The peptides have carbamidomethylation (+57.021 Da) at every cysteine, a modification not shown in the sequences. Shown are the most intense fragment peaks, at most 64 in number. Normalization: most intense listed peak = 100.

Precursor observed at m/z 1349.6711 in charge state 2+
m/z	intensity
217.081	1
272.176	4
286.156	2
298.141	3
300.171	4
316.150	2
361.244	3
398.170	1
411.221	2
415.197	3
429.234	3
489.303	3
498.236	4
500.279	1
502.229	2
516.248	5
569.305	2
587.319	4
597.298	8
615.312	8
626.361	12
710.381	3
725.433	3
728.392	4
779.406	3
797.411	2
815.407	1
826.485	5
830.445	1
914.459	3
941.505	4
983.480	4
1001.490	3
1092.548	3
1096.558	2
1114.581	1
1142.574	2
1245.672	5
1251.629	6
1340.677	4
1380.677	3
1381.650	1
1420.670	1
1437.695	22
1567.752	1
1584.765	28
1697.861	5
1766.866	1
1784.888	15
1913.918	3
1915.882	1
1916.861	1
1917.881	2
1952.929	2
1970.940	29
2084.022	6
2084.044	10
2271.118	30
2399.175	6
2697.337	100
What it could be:
1. WIDTVLGESIFGEN(-nh3)GGVDTVHQTLK | 0.70
Measured neutral mass: 2697.328 Da
Fragment annotation:
* 1970.940 = y19
* 1584.765 = y15
* 1437.695 = y14
* 1784.888 = y17
* 626.361 = y5
* 615.312 = b5
* 597.298 = b5-H2O
* 2084.022 = y20
* 2399.175 = y23
* 1251.629 = y12
* 1697.861 = y16
* 826.485 = y7
* 516.248 = b4
* 941.505 = y8
* 587.319 = a5
* 272.176 = a2
* 1340.677 = precursor-H2O++
* 728.392 = b6
* 498.236 = b4-H2O
* 983.480 = b9-H2O
* 300.171 = b2
* 914.459 = b8
* 415.197 = b3
* 1913.918 = y18
* 1380.677 = y13
* 489.303 = y4
* 725.433 = y6
* 298.141 = int. DTV-H2O
* 361.244 = y3
* 1001.490 = b9
* 710.381 = b6-H2O
* 429.234 = int. IDTV
* 316.150 = int. DTV
* 1142.574 = y22++
* 1096.558 = b10-H2O
* 1952.929 = y19-H2O
* 1567.752 = y15-NH3
* 217.081 = int. DT
* 1420.670 = y14-NH3
* 1114.581 = b10
* 1766.866 = y17-H2O

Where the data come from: This one is from Nematostella vectensis. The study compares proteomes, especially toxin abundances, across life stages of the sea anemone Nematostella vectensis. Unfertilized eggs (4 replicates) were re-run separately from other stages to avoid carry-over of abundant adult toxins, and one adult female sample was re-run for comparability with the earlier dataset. Digestion protease: trypsin. Instrument = Q Exactive. Fragment peaks have been charge-reduced to 1+ wherever their charge could be determined.